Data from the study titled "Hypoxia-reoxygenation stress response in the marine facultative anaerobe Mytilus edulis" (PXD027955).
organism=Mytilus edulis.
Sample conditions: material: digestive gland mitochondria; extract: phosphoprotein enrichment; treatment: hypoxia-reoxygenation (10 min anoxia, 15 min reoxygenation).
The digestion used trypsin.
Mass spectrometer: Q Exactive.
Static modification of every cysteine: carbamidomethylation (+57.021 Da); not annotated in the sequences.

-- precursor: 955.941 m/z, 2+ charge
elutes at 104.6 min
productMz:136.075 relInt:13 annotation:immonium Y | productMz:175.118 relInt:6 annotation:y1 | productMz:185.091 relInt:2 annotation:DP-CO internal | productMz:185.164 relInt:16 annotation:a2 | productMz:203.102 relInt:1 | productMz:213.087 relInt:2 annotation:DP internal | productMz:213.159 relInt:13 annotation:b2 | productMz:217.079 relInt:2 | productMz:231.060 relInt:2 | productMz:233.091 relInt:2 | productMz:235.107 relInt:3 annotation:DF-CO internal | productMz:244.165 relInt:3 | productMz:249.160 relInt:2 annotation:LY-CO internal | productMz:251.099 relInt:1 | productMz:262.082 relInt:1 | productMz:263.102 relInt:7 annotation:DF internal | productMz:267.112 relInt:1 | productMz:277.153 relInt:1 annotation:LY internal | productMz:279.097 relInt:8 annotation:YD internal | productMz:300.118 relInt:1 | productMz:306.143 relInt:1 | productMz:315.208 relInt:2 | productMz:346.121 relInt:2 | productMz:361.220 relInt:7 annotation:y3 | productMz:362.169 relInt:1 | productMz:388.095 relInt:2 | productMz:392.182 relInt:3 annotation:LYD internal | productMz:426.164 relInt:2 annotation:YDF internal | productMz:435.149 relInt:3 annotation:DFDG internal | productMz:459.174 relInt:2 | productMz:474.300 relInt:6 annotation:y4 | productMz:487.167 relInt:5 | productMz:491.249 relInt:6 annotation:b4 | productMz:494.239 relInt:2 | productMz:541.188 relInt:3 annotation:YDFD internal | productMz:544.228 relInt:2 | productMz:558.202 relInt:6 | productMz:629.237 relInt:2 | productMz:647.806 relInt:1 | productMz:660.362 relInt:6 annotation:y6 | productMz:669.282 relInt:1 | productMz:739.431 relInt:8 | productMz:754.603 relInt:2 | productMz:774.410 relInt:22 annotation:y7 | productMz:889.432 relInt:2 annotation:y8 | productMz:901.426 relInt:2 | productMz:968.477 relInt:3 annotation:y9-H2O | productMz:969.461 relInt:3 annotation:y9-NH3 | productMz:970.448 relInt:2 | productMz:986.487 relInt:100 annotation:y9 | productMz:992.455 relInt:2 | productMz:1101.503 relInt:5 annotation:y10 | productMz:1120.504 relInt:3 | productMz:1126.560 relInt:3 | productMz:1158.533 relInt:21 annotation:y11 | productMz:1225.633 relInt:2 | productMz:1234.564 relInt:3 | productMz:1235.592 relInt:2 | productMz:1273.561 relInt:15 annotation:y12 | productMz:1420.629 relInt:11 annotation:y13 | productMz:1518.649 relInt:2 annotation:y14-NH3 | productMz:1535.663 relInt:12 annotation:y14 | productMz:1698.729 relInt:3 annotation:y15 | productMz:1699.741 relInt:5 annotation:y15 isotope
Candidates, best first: {"VLYDFDGDPDNGELSVR": "99%"}
Molecular formula: C83H123N21O31
Explained intensity: 82%
Protein: Sorting nexin (MEDL_56230, A0A8S3UJS3)
Precursor neutral mass: 1909.867 Da